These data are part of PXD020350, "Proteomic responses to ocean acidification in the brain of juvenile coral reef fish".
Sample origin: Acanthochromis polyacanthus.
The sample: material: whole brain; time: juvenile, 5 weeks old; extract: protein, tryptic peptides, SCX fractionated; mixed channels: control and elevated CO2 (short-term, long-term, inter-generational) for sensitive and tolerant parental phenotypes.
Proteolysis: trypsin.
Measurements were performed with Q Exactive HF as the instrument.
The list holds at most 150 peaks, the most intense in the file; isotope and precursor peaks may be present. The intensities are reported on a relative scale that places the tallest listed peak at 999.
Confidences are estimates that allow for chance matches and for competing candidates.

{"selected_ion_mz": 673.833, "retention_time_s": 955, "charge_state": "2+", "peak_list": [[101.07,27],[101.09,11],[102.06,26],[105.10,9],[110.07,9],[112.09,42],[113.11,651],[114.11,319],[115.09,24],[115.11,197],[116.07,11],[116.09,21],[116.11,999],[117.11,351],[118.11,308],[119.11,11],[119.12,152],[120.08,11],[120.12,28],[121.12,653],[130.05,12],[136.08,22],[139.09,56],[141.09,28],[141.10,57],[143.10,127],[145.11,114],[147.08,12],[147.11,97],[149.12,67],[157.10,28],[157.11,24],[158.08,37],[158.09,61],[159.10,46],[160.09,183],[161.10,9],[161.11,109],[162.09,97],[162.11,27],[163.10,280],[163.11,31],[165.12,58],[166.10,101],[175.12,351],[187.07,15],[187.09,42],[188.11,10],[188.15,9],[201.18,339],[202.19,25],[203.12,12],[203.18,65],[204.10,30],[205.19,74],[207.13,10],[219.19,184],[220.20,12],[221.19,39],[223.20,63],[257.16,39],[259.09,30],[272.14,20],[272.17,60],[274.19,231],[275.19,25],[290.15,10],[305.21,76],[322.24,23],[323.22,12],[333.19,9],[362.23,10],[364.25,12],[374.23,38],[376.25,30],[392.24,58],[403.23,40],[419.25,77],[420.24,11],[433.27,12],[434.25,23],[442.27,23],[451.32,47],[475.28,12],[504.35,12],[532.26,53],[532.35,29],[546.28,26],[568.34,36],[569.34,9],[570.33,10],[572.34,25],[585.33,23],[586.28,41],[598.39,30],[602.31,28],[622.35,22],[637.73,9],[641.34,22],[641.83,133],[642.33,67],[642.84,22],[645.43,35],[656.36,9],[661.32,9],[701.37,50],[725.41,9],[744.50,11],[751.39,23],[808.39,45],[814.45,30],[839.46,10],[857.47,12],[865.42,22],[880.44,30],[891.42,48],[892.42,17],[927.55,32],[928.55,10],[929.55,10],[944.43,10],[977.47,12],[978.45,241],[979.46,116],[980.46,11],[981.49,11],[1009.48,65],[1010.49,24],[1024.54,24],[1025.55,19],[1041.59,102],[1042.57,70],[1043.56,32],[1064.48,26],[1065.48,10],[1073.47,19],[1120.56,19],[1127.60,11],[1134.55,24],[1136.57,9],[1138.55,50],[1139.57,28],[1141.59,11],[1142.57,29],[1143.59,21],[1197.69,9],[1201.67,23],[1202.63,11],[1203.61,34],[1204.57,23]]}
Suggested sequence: (itraq8)-SM(ox)FEEEVR (confidence 99%)
Molecular formula: C50[13C]7H91N14[15N]O20S; Calculated mass: 1345.6491 Da; Intensity explained: 52%; Bond coverage: 6 of 7; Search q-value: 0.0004; Species: Acanthochromis polyacanthus; Observed mass: 1345.651 Da
What each peak is:
102.06 → Imm-E
112.09 → Imm-R-NH3
113.11 → reporter ion
114.11 → reporter ion
115.11 → reporter ion
116.11 → reporter ion
117.11 → reporter ion
118.11 → reporter ion
119.11 → reporter ion
119.12 → reporter ion
120.12 → reporter ion
121.12 → reporter ion
157.11 → y1-H2O
158.09 → y1-NH3
175.12 → y1
257.16 → y2-NH3
274.19 → y2
275.19 → y2 isotope
305.21 → intact tag
364.25 → a1
392.24 → b1
403.23 → y3
475.28 → b2-CH4SO
622.35 → b3-CH4SO
641.83 → precursor-CH4SO 2+
642.33 → precursor-CH4SO 2+ isotope
642.84 → precursor-CH4SO 2+ 2nd isotope
661.32 → y5
751.39 → b4-CH4SO
808.39 → y6
891.42 → y7-CH4SO
892.42 → y7-CH4SO isotope
944.43 → b5
1009.48 → b6-CH4SO
1010.49 → b6-CH4SO isotope
1073.47 → b6